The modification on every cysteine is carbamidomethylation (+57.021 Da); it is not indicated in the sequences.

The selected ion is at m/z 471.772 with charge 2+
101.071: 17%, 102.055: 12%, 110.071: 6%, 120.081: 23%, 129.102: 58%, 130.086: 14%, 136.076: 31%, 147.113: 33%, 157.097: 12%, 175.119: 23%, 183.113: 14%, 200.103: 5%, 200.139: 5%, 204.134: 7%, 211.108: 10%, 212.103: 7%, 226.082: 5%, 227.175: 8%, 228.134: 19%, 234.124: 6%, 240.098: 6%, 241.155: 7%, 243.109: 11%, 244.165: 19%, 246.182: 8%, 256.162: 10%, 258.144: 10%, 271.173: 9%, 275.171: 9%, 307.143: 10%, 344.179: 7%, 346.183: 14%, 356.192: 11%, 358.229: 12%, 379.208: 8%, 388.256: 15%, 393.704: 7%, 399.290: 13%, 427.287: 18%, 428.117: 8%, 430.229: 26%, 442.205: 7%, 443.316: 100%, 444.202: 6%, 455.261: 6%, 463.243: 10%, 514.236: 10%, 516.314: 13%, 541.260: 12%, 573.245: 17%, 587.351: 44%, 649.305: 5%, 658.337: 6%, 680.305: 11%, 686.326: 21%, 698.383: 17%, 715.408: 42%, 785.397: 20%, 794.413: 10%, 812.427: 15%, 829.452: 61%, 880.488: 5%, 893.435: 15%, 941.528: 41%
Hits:
* INQAQIQK (secure)
Mods: none; Calculated mass: 941.5294 Da; Explained intensity: 38%; Cleavages seen: 7 of 7; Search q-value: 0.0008; Precursor neutral mass: 941.529 Da; Order taken from the database: none
Fragment assignments: y(1) (147.113), y(2) (275.171), y(3) (388.256), y(4) (516.314), y(5) (587.351), y(6) (715.408), y(7) (829.452), b(2) (228.134), b(3) (356.192), y(1)-H2O (129.102), y(1)-NH3 (130.086), y(2)-NH3 (258.144), y(6)-NH3 (698.383), y(7)-NH3 (812.427), b(2)-NH3 (211.108), a(2) (200.139), internal NQAQ (442.205), imm(Q) (101.071)

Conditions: The sample originates from Nicotiana benthamiana. Experimental condition: material: leaf nuclear fractions and isolated Cajal bodies; extract: fluorescence-activated sorted nuclei and particles, crosslink reversed; method: label-free, Orbitrap Exploris 480, top20 HCD; pooled peak list. Enzymatic digestion was performed using trypsin. The peak lists were processed by MaxQuant, which moves fragments of known charge to their 1+ m/z.